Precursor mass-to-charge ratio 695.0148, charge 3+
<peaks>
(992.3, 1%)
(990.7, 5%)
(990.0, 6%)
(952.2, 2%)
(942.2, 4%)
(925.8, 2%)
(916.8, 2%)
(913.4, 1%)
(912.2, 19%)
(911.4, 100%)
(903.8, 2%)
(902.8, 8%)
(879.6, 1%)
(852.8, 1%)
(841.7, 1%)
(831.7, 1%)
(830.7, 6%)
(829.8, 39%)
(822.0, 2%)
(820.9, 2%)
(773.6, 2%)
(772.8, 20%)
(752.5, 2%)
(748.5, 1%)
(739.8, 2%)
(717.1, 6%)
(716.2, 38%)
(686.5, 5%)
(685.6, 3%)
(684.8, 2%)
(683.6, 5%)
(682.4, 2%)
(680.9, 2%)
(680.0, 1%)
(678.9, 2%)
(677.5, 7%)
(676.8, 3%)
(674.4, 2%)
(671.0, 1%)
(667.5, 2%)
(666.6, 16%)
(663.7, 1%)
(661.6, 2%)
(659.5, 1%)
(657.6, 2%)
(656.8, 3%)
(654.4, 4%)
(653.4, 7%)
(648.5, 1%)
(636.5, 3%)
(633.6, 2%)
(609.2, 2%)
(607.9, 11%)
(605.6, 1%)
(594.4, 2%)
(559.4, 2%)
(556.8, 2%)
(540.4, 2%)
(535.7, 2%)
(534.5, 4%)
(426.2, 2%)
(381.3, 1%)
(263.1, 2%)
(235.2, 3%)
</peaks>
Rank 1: DFYNLVDVYLDAVFHPR [secure]
Modified residues: none; Molecular formula: C99H139N23O27; Mass error: +0.7 ppm; Intensity explained: 62%; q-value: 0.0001; Measured neutral mass: 2082.023 Da; Residues whose order the peaks leave open: D1-F2, D7-R17
Peak identities: y11++ 666.6, y12++ +V 716.2, y13++ +L 772.8, y14++ +N 829.8, y15++ +Y 911.4, y15+++ 607.9, b2 +DF 263.1, b4 +YN 540.4, b5 +L 653.4, a2 235.2, b5 isotope 654.4

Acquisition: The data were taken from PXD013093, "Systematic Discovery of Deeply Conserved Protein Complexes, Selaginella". This sample is of Selaginella moellendorffii origin. Digestion was done with trypsin. The experiment used Orbitrap Fusion Lumos as its mass spectrometer. Low-resolution MS/MS; allow 0.5 m/z on fragment masses.